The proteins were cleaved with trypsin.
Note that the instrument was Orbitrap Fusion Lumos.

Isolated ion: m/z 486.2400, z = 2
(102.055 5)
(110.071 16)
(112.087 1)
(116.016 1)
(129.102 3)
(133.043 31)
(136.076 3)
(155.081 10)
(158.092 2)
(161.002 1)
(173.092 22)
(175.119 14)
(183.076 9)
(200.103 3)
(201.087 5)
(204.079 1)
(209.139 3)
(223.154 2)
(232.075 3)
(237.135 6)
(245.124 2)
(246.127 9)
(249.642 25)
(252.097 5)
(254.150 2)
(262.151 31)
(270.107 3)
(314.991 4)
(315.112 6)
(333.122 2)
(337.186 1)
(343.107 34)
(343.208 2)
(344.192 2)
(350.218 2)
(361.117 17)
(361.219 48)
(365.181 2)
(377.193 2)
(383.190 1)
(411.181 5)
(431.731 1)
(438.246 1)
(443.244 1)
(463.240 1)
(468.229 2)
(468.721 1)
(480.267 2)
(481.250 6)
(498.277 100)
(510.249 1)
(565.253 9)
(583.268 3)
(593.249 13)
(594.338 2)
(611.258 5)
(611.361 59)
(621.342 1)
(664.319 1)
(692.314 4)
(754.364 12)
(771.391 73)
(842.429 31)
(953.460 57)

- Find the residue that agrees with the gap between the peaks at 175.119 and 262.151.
  Observed 87.032, residue mass 87.032, matched to serine (S).

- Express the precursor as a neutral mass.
  With 1.00728 as the proton mass, (m/z − 1.00728) × 2 = 970.465 Da.

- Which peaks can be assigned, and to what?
  498.277 y4; 771.391 y6; 611.361 y5; 361.219 y3; 343.107 b3-H2O; 133.043 Imm-C(cam); 262.151 y2; 842.429 y7; 249.642 y4²⁺; 173.092 a2; 361.117 b3; 110.071 Imm-H; 175.119 y1; 593.249 b5-H2O; 754.364 y6-NH3; 183.076 b2-H2O; 481.250 y4-NH3; 237.135 int. HV; 411.181 int. C(cam)LH; 611.258 b5; 102.055 a1; 201.087 b2; 692.314 b6-H2O; 232.075 int. AC(cam); 583.268 a5; 209.139 int. HV-CO; 245.124 y2-NH3; 158.092 y1-NH3; 480.267 y4-H2O; 343.208 y3-H2O; 333.122 a3; 594.338 y5-NH3; 350.218 int. LHV; 344.192 y3-NH3; 377.193 y6-H2O²⁺; 204.079 int. AC(cam)-CO; 510.249 int. C(cam)LHV; 112.087 Imm-R-NH3

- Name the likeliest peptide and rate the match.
  EAC(cam)LHVSR [99%]

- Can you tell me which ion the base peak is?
  At m/z 498.277 the ion is y4, which denotes the last 4 residues (HVSR), charge 1+.

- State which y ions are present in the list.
  y1, y2, y3, y4, y5, y6 and y7.